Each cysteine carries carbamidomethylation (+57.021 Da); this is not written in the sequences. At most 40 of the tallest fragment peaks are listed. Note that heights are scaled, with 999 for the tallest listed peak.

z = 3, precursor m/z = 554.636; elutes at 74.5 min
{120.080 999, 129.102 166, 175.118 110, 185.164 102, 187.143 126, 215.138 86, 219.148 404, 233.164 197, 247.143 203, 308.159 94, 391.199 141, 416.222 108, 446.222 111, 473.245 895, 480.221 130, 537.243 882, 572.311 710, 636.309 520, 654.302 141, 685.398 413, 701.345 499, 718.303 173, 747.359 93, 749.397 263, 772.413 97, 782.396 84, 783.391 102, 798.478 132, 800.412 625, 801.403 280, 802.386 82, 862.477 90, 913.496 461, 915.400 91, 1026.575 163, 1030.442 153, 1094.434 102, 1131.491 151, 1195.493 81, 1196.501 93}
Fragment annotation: 175.118 y1, 480.221 y4, 537.243 y5, 636.309 y6, 749.397 y7, 862.477 y8, 701.345 b6, 800.412 b7, 913.496 b8, 1026.575 b9, 416.222 y4-CH4SO, 473.245 y5-CH4SO, 572.311 y6-CH4SO, 685.398 y7-CH4SO, 798.478 y8-CH4SO, 782.396 b7-H2O, 783.391 b7-NH3, 772.413 a7
Leading candidate: KSDIQEVILVGGM(ox)TR
Confidence: confident
Other contenders: none
Elemental formula: C70H124N20O24S
Monoisotopic mass: 1660.8818 Da
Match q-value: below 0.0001
From protein: DnaK (MEDL_37204, A0A8S3T4L3)
Location: 375-389
Measured neutral mass: 1660.886 Da
Stretches of unproven order: K1-E6, G12-T14

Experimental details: The specimen is from Mytilus edulis. Sample details: material: digestive gland mitochondria; extract: phosphoprotein enrichment; treatment: normoxic control. Protein cleavage by trypsin. Data were collected on Q Exactive.